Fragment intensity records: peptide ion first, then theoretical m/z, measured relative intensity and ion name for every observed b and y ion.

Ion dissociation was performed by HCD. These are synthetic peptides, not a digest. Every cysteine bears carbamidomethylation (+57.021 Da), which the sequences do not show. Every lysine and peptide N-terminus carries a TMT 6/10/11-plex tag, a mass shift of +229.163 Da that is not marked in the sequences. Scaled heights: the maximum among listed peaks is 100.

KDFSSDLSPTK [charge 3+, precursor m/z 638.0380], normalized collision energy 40
287.692 9 y3^2
294.218 2 b1^2
351.731 48 b2^2
376.276 26 y1
425.265 7 b3^2
468.781 6 b4^2
477.323 22 y2
512.297 4 b5^2
569.811 100 b6^2
574.376 51 y3
587.428 3 b1
626.353 10 b7^2
661.408 24 y4
669.869 7 b8^2
774.492 10 y5
849.523 1 b3
889.519 3 y6
936.555 2 b4
976.551 2 y7
1023.588 1 b5
1063.583 3 y8
1138.615 19 b6
1210.652 3 y9
1251.698 3 b7
1325.679 1 y10
1338.731 4 b8

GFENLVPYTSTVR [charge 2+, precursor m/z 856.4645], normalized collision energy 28
175.119 32 y1
274.187 5 y2
287.192 16 b1
375.235 3 y3
434.260 14 b2
462.267 4 y4
563.315 27 y5
677.346 44 b4
726.378 3 y6
790.430 75 b5
823.431 77 y7
889.498 100 b6
922.499 23 y8
1035.583 11 y9
1149.614 29 b8
1250.662 3 b9
1278.669 14 y11
1337.694 2 b10
1425.737 8 y12
1438.742 3 b11
1537.810 10 b12

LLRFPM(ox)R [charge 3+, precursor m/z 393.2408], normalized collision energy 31
175.119 53 y1
210.107 9 y3^2
283.641 2 y4^2
306.723 100 b3^2
322.154 3 y2
343.254 53 b1
380.258 40 b4^2
418.234 3 y6^2
419.207 27 y3
428.784 13 b5^2
456.338 26 b2
566.276 9 y4
612.439 1 b3

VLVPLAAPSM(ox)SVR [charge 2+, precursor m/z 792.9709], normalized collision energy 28
175.119 5 y1
329.239 27 b1
361.219 1 y3
442.323 39 b2
522.779 1 y10^2
541.391 100 b3
692.340 4 y6
751.528 4 b5
763.377 3 y7
822.565 6 b6
834.414 3 y8
893.602 10 b7
947.498 1 y9
1044.551 57 y10
1143.619 8 y11
1256.703 10 y12
1410.823 1 b12

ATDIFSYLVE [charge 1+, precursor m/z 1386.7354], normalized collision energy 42
301.207 11 b1
402.255 6 b2
517.282 100 b3
630.366 19 b4
777.434 13 b5
864.466 9 b6

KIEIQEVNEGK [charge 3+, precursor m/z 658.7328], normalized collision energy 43
294.218 21 b1^2
350.760 14 b2^2
376.276 13 y1
415.281 100 b3^2
433.297 40 y2
471.823 20 b4^2
535.852 35 b5^2
562.340 12 y3
587.428 12 b1
600.374 22 b6^2
649.908 2 b7^2
676.383 17 y4
700.512 4 b2
706.929 2 b8^2
775.451 6 y5
829.555 11 b3
904.494 4 y6
942.639 4 b4
1032.552 2 y7
1070.697 3 b5
1199.740 2 b6

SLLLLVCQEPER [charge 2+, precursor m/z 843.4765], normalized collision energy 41
175.119 68 y1
304.162 2 y2
317.202 84 b1
401.214 83 y3
430.286 85 b2
530.257 8 y4
543.370 100 b3
656.454 99 b4
658.315 9 y5
769.539 61 b5
818.346 15 y6
868.607 21 b6
917.415 17 y7
1028.638 4 b7
1030.499 21 y8
1143.583 20 y9
1156.696 1 b8
1256.667 15 y10
1285.739 2 b9
1369.751 8 y11

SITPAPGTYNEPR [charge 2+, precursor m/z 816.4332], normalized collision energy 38
175.119 15 y1
272.172 100 y2
317.202 60 b1
401.214 2 y3
430.286 44 b2
467.225 4 y8^2
515.257 3 y4
531.334 45 b3
628.387 1 b4
678.321 2 y5
699.424 23 b5
779.368 1 y6
836.390 2 y7
853.498 2 b7
933.442 12 y8
954.546 3 b8
1004.480 3 y9
1101.532 29 y10
1117.609 1 b9
1202.580 8 y11
1231.652 2 b10
1315.664 5 y12
1360.695 3 b11
1457.747 1 b12

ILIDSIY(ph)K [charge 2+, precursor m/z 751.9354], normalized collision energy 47
343.254 100 b1
376.276 27 y1
456.338 53 b2
569.422 11 b3
619.305 13 y2
684.449 23 b4
732.389 4 y3
771.481 9 b5
819.422 7 y4
884.565 2 b6
934.448 2 y5
1047.532 1 y6

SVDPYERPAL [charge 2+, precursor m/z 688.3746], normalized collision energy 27
300.192 5 y3
317.202 3 b1
416.271 3 b2
456.293 5 y4
531.298 100 b3
538.782 23 b7^2
622.827 3 b9^2
791.414 1 b5
845.452 59 y7
920.456 3 b6
960.479 2 y8
1059.547 3 y9